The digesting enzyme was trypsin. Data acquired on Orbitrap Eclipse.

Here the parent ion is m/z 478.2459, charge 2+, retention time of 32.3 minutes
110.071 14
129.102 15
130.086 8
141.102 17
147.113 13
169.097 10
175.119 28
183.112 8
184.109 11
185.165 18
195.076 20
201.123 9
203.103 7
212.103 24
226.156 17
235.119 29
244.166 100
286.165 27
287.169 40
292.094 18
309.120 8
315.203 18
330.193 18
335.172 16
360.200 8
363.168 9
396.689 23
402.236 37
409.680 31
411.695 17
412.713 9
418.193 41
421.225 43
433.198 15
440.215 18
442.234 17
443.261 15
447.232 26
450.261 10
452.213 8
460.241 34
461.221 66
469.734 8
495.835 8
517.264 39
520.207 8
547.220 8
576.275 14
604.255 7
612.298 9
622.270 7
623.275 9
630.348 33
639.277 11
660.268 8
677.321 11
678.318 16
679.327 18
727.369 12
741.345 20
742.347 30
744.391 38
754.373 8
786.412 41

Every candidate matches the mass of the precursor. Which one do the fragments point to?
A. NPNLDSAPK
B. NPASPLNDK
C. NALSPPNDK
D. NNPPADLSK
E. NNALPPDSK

A.

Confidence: 99%
Annotation:
- y1+, 147.113
- y2+, 244.166
- y3+, 315.203
- y4+, 402.236
- y5+, 517.264
- y6+, 630.348
- y7+, 744.391
- y8++, 421.225
- b2+, 212.103
- y1-H2O+, 129.102
- y1-NH3+, 130.086
- y2-H2O+, 226.156
- y7-NH3+, 727.369
- y8-NH3++, 412.713
- b2-NH3+, 195.076
- b3-NH3+, 309.120
- b6-H2O+, 623.275
- a2+, 184.109
- precursor-NH3++, 469.734
- internal PNLD, 440.215
Probably co-isolated: HPTTDSLTESANR (3+, m/z 476.90): y1+ 175.119, b2+ 235.119, y3+ 360.200, y4+ 447.232, y5+ 576.275, b6+ 639.277, y6+ 677.321